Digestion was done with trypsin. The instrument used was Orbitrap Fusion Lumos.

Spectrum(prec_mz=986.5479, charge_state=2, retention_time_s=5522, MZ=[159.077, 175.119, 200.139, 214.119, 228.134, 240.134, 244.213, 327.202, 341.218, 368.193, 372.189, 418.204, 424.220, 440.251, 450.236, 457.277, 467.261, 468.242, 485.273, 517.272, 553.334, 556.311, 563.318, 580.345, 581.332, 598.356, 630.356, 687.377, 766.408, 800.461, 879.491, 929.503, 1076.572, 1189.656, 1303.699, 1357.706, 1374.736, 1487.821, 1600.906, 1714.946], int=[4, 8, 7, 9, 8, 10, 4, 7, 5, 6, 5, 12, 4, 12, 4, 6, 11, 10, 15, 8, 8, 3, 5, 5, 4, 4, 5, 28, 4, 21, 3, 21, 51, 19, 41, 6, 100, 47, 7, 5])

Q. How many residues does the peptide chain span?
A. Number of residues: 18.

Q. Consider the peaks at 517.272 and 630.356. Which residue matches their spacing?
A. The interval measures 113.084 and matches leucine or isoleucine (L/I), residue mass 113.084.

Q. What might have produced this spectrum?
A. GTVNLIANLFELGLVNER [near certain]

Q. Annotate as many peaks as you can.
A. 175.119: y1 | 418.204: y3 | 517.272: y4 | 630.356: y5 | 687.377: y6 | 800.461: y7 | 929.503: y8 | 1076.572: y9 | 1189.656: y10 | 1303.699: y11 | 1374.736: y12 | 1487.821: y13 | 1600.906: y14 | 1714.946: y15 | 159.077: b2 | 372.189: b4 | 485.273: b5 | 598.356: b6 | 1357.706: y12-NH3 | 240.134: b3-H2O | 467.261: b5-H2O | 468.242: b5-NH3 | 580.345: b6-H2O | 581.332: b6-NH3 | 766.408: b8-NH3 | 879.491: b9-NH3 | 457.277: a5 | 200.139: NL-CO internal | 214.119: VN internal | 228.134: NL internal | 327.202: VNL internal | 341.218: NLI internal

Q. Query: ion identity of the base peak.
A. m/z 1374.736 is due to y12, that is, the last 12 residues (ANLFELGLVNER), charge 1+.

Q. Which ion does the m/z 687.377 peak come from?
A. The ion y6 gives the peak at m/z 687.377; it corresponds to the last 6 residues (GLVNER), charge 1+.

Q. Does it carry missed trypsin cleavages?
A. No.

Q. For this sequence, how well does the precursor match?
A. The calculated m/z is 986.5467, so the error is +1.2 ppm.